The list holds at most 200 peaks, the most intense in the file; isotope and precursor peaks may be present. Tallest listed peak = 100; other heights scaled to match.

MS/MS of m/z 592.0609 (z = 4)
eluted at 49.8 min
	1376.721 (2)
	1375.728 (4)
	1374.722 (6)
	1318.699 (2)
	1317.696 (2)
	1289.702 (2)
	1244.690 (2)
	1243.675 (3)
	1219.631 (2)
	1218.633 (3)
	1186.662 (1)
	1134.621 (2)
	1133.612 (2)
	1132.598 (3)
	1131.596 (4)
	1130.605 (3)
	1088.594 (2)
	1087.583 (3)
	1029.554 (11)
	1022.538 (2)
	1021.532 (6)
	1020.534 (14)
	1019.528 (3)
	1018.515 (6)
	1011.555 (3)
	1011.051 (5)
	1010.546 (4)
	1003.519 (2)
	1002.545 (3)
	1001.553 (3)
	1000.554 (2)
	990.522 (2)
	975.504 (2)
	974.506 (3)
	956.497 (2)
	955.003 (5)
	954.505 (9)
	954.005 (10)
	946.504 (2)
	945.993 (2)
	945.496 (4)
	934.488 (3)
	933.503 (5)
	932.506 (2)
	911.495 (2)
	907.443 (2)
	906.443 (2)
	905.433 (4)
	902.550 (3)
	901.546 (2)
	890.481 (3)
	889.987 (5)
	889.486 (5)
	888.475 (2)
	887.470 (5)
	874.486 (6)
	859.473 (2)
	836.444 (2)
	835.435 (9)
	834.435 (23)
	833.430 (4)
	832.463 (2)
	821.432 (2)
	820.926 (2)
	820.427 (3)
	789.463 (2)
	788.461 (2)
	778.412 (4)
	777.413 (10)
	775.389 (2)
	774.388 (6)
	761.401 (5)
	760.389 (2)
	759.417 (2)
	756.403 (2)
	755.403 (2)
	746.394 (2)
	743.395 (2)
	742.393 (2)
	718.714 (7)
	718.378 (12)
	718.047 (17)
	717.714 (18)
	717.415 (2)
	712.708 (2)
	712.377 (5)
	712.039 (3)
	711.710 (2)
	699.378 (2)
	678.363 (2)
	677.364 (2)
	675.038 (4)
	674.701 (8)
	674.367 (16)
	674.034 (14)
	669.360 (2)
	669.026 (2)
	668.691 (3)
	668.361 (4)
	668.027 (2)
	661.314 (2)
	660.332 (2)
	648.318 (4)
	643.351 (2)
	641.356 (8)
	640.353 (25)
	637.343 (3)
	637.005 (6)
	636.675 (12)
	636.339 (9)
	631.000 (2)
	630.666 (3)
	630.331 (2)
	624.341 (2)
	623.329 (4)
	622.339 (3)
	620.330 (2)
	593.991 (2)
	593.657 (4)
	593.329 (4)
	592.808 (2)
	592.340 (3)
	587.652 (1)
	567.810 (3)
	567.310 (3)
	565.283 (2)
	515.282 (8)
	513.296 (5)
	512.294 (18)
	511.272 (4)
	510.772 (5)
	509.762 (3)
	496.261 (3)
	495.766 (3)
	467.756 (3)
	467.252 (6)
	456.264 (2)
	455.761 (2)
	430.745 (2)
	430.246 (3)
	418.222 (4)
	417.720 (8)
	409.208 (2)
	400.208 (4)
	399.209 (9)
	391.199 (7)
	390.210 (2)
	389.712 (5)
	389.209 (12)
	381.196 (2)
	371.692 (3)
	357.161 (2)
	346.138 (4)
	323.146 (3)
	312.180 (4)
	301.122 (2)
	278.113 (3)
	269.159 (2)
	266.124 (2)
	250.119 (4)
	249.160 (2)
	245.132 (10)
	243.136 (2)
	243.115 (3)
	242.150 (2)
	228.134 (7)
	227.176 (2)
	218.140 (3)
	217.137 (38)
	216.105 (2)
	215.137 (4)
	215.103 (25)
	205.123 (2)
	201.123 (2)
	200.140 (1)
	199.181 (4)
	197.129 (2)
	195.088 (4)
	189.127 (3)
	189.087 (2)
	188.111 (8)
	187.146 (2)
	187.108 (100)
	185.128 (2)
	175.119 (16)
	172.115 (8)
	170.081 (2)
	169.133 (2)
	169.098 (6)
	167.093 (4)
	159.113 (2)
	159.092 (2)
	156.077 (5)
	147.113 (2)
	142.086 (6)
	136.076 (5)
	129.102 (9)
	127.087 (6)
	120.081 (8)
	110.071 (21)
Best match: DVMLENFRNLLSVGHQLSHR
P(correct): 99%
Modified residues: none
Molecular formula: C102H165N33O30S
Calculated monoisotopic mass: 2364.2121 Da
Error: +1.0 ppm
Explained intensity: 66%
Cleavages seen: 15 of 19
Neutral mass: 2364.214 Da
Order not shown by the fragments: D1-V2, F7-L10
Ion assignments: immonium H = 110.07; immonium F = 120.08; int. GH-CO = 167.09; y1 = 175.12; a2 = 187.11; a2 isotope = 188.11; int. GH = 195.09; int. LL-CO = 199.18; int. NL-CO = 200.14; int. LS = 201.12; b2 = 215.10; int. LE-CO = 215.14; b2 isotope = 216.11; int. ML-CO = 217.14; int. ML-CO isotope = 218.14; int. LL = 227.18; int. NL = 228.13; int. QL = 242.15; int. LE = 243.14; int. ML = 245.13; int. HQ = 266.12; y2 = 312.18; int. GHQ = 323.15; y3-H2O = 381.20; y6++ = 389.21; y6++ isotope = 389.71; y6++ 2nd isotope = 390.21; y3 = 399.21; y7-NH3++ = 409.21; y7++ = 417.72; int. NFR = 418.22; y8++ = 467.25; y8++ isotope = 467.76; y9++ = 510.77; y9++ isotope = 511.27; y4 = 512.29; y4 isotope = 513.30; y10++ = 567.31; y10++ isotope = 567.81; y5-H2O = 622.34; y5-NH3 = 623.33; y16+++ = 636.34; y16+++ isotope = 636.68; y16+++ 2nd isotope = 637.01; y16+++ 3rd isotope = 637.34; y5 = 640.35; y5 isotope = 641.36; y17+++ = 674.03; y17+++ isotope = 674.37; y17+++ 2nd isotope = 674.70; y17+++ 3rd isotope = 675.04; y18+++ = 717.71; y18+++ isotope = 718.05; y18+++ 2nd isotope = 718.38; y18+++ 3rd isotope = 718.71; y6-NH3 = 760.39; y6 = 777.41; y6 isotope = 778.41; y14++ = 832.46; y7 = 834.44; y7 isotope = 835.44; y7 2nd isotope = 836.44; y15++ = 889.49; y15++ isotope = 889.99; y15++ 2nd isotope = 890.48; y8 = 933.50; y16-NH3++ = 945.50; y16-NH3++ isotope = 945.99; y16++ = 954.01; y16++ isotope = 954.51; y16++ 2nd isotope = 955.00; y17++ = 1010.55; y17++ isotope = 1011.05; y17++ 2nd isotope = 1011.56; b18-H2O++ = 1018.52; y9 = 1020.53; y9 isotope = 1021.53; y9 2nd isotope = 1022.54

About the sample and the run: Sample conditions: run type: standard. Peptide fragmentation: HCD. Material: synthetic peptides.